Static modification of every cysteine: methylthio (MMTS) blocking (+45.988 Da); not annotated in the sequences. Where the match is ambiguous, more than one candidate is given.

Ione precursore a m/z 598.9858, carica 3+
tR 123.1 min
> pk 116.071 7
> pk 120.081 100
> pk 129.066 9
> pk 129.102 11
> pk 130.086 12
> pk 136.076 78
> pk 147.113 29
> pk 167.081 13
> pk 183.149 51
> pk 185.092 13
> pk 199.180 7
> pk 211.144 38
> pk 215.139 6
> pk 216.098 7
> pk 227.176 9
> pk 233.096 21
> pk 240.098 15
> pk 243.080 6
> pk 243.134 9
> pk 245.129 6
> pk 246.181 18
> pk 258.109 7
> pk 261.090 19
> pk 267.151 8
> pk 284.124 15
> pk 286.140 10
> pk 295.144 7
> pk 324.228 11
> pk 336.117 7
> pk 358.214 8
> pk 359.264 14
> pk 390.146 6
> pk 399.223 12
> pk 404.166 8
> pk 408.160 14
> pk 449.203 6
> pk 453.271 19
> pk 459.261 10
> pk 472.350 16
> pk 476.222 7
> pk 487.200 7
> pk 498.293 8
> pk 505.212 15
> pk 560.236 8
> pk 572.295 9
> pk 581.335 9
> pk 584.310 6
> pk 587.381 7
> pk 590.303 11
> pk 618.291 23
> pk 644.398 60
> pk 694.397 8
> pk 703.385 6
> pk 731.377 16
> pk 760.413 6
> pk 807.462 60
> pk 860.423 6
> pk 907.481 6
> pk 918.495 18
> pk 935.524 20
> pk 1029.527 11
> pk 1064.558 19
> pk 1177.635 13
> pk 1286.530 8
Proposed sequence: EMFPIIEQYGDILVK 99%
Intensity explained: 84%
Neutral mass: 1793.936 Da
Order not shown by the fragments: E1-M2
Assigned peaks: immonium F (120.081) | y1-H2O (129.102) | y1-NH3 (130.086) | immonium Y (136.076) | y1 (147.113) | int(PI-CO) (183.149) | int(II-CO) (199.180) | int(PI) (211.144) | int(IE-CO) (215.139) | int(II) (227.176) | a2 (233.096) | int(EQ-H2O) (240.098) | b2-H2O (243.080) | int(IE) (243.134) | int(FP) (245.129) | y2 (246.181) | int(EQ) (258.109) | b2 (261.090) | int(GDI) (286.140) | int(PII) (324.228) | int(YGD) (336.117) | int(FPI) (358.214) | y3 (359.264) | b3-H2O (390.146) | int(GDIL) (399.223) | b3 (408.160) | int(YGDI) (449.203) | int(PIIE) (453.271) | y8-H2O 2+ (459.261) | y4 (472.350) | b4-H2O (487.200) | b4 (505.212) | y5 (587.381) | a5 (590.303) | b5 (618.291) | y6 (644.398) | y12 2+ (694.397) | a6 (703.385) | b6 (731.377) | y7 (807.462) | b7 (860.423) | y8-NH3 (918.495) | y8 (935.524) | y9 (1064.558) | y10 (1177.635)

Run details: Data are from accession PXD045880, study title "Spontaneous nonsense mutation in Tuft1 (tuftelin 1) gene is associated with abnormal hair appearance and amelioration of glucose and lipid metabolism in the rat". Sample origin: Rattus norvegicus. Experimental condition: strain: BXH6 recombinant inbred; material: liver; genotype: wild type. The enzyme used for digestion was trypsin. The measurements used Orbitrap Exploris 480 as the mass spectrometer and HCD for fragmentation.